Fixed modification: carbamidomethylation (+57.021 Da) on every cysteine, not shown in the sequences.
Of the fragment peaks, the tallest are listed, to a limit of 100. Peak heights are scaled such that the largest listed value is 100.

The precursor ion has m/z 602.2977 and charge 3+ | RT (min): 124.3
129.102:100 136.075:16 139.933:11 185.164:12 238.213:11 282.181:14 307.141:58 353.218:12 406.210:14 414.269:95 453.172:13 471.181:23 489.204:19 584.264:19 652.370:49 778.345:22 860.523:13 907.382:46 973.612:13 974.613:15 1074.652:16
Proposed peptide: LPAIAADFVEDQEVCK
How sure: 90%
Mods: only the fixed ones | Formula: C79H125N19O27S | Share of listed intensity explained: 53% | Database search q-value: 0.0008 | Peptide ends: one end was not made by the enzyme | Order taken from the database: L1-A3, I4-D7, F8-V9, D11-E13, C15-K16
Annotated peaks:
307.141: y2
406.210: y3
778.345: y6
907.382: y7
282.181: b3
652.370: b7
129.102: y1-18
353.218: PAIA internal

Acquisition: Digestion enzyme: trypsin. Mass spectrometer: Q Exactive Plus.